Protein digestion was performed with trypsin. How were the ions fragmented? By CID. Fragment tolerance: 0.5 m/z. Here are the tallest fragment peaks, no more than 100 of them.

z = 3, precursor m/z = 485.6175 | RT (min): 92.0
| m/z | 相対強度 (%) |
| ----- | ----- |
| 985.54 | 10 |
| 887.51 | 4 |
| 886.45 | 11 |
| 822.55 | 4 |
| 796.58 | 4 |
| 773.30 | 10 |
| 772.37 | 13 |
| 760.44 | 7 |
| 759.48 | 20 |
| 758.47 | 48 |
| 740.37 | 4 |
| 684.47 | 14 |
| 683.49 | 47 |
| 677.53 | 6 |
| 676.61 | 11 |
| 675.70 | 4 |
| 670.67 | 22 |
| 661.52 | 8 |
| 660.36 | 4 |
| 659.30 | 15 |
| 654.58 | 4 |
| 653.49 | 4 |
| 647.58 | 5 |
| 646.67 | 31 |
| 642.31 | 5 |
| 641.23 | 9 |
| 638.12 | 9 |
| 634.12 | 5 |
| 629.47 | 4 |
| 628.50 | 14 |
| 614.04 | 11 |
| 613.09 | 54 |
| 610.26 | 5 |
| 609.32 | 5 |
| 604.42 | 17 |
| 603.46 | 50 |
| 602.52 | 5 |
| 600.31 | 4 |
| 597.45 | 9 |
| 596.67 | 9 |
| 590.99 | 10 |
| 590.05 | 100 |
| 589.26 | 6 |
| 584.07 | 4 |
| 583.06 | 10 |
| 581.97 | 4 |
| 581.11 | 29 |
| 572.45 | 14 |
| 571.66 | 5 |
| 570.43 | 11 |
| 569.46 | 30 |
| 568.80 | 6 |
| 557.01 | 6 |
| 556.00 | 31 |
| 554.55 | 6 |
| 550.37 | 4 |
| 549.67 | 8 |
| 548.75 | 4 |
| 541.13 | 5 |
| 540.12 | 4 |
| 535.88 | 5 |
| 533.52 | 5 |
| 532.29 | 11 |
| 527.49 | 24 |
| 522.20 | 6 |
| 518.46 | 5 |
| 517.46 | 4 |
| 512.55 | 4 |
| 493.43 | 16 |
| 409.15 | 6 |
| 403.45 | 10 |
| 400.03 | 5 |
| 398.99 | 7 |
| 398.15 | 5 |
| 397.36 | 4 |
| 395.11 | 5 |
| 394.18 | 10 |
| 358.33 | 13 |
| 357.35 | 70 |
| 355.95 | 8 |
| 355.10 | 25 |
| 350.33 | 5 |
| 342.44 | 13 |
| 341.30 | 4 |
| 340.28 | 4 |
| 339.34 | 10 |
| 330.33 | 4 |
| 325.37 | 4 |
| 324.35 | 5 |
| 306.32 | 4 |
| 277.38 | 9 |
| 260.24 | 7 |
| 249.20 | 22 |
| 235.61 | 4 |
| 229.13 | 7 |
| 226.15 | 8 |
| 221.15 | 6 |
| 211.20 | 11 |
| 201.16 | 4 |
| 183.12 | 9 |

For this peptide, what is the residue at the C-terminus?
Lysine, symbol K.

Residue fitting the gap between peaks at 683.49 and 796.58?
The interval measures 113.09 and matches leucine or isoleucine (L/I), residue mass 113.08.

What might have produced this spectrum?
YLGHSTLNVIPIK - 99%

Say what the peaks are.
590.05 -> y11^2, 357.35 -> y3, 683.49 -> y6, 646.67 -> y12^2, 569.46 -> y5, 249.20 -> a2, 659.30 -> b6, 684.47 -> y6+i, 772.37 -> b7, 342.44 -> y6^2, 358.33 -> y3+i, 570.43 -> y5+i, 886.45 -> b8, 985.54 -> b9, 339.34 -> y3-H2O, 277.38 -> b2, 260.24 -> y2, 398.99 -> y7^2, 887.51 -> b8+i, 306.32 -> a3, 796.58 -> y7, 660.36 -> b6+i

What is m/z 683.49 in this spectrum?
The identity of the m/z 683.49 peak is y6: the last 6 residues (NVIPIK), charge 1+.

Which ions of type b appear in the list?
b2, b6, b7, b8 and b9.

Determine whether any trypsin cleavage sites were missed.
Zero missed sites.